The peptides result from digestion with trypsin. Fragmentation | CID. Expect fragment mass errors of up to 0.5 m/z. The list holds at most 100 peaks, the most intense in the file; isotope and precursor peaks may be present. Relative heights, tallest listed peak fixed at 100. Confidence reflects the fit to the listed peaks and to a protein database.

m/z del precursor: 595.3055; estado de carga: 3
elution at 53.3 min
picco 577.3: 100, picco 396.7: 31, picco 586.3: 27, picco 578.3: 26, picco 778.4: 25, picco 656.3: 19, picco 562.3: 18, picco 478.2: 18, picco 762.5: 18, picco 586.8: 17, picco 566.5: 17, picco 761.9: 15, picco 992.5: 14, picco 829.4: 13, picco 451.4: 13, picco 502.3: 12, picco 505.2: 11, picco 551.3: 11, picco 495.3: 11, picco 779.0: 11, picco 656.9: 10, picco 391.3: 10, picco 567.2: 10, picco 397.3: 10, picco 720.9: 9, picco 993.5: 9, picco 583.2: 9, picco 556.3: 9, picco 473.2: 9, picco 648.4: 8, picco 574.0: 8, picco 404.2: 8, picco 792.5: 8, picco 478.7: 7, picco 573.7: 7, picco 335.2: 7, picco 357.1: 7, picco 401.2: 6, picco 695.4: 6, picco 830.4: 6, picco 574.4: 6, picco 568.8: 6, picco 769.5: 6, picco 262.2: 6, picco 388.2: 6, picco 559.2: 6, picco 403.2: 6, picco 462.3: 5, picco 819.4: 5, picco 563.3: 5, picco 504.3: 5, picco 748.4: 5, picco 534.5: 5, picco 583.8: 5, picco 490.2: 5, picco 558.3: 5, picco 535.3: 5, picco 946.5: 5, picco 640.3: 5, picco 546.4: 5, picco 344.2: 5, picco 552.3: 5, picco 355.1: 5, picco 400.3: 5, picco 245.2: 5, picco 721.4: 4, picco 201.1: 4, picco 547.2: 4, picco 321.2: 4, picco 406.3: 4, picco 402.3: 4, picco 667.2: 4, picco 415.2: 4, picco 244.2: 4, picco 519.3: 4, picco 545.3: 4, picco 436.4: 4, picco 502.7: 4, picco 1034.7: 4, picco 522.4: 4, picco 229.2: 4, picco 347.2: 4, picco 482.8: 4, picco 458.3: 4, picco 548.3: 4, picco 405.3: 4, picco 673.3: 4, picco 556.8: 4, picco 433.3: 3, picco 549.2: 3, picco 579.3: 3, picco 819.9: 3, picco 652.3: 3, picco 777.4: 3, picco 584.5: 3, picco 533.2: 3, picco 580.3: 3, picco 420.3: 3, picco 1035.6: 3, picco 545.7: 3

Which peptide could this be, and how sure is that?
1. DLDELSRYPEDK[+304.2071]: 99%

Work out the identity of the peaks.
[(229.2, "b2"), (344.2, "b3"), (396.7, "y4++"), (451.4, "y1"), (473.2, "b4"), (478.2, "y5++"), (556.3, "y6++"), (566.5, "y2"), (586.3, "b5"), (656.3, "y8++"), (673.3, "b6"), (695.4, "y3"), (720.9, "y9++"), (778.4, "y10++"), (792.5, "y4"), (829.4, "b7"), (830.4, "b7 M+1"), (992.5, "b8"), (993.5, "b8 M+1")]

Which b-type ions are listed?
b2, b3, b4, b5, b6, b7 and b8.